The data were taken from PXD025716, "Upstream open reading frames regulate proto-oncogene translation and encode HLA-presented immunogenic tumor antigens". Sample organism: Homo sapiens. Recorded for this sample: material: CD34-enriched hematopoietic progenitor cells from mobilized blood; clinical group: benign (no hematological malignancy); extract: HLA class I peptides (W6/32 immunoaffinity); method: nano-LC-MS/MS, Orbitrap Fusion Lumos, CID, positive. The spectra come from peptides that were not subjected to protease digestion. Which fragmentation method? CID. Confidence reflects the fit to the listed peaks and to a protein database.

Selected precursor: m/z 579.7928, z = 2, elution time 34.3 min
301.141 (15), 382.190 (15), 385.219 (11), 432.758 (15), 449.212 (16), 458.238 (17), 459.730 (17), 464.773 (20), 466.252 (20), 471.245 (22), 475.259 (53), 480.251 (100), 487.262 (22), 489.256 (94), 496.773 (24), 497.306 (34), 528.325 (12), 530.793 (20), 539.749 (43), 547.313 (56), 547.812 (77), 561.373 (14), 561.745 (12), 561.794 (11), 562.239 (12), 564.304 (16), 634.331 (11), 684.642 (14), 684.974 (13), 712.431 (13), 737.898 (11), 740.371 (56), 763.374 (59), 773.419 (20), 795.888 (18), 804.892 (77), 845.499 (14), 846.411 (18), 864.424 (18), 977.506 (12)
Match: SRKDFETLY 99%
Modified residues: none
Formula: C52H79N13O17
Calculated monoisotopic mass: 1157.5717 Da
Mass error: -0.6 ppm
Matched intensity: 31%
Source protein: Dachshund homolog 1 (DACH1, Q9UI36)
Species: Homo sapiens
Measured neutral mass: 1157.571 Da
Residues whose order the peaks leave open: S1-D4
Assigned peaks: 382.19 -> b6++ | 480.25 -> b8-H2O++ | 487.26 -> b4+ | 489.26 -> b8++ | 634.33 -> b5+ | 763.37 -> b6+ | 846.41 -> b7-H2O+ | 864.42 -> b7+ | 977.51 -> b8+